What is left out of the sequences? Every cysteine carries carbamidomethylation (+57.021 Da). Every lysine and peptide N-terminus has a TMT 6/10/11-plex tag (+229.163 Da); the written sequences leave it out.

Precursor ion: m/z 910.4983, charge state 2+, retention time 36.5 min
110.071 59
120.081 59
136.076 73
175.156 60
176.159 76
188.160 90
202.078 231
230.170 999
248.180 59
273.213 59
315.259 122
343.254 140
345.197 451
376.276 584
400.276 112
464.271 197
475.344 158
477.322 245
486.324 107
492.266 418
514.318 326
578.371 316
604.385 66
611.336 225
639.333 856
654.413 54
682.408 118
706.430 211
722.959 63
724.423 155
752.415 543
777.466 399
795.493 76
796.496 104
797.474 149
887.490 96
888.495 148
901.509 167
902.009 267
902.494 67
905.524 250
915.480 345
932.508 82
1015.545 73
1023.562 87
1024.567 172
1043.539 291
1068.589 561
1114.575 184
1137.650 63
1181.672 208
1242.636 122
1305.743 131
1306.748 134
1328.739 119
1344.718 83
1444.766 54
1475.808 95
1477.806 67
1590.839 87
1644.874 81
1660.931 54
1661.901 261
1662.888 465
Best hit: DFFIYQAQTTK (90%)
Mods: only the fixed ones
Theoretical neutral mass: 1818.9922 Da
Precursor error: -5.6 ppm
Backbone bonds with an ion: 10 of 10
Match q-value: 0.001
Stretches of unproven order: none
Fragment annotation:
376.28,y1
477.32,y2
578.37,y3
706.43,y4
777.47,y5
905.52,y6
1068.59,y7
1181.67,y8
1328.74,y9
1475.81,y10
345.20,b1
492.27,b2
639.33,b3
752.42,b4
915.48,b5
1043.54,b6
1114.58,b7
1242.64,b8
888.50,y6-NH3
464.27,a2
611.34,a3
724.42,a4
887.49,a5
1015.55,a6
120.08,imm(F)
136.08,imm(Y)
230.17,intact tag

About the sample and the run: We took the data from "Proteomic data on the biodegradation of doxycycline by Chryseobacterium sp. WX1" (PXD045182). The sample originates from Chryseobacterium sp. P567. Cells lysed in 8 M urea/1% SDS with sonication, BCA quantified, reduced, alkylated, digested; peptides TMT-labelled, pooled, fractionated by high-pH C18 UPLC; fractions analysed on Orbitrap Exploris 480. Sample details: strain: WX1; material: cells; time: 24 h; medium: doxycycline degradation medium. Digest: trypsin. Precursors were fragmented using HCD; instrument: Orbitrap Exploris 480.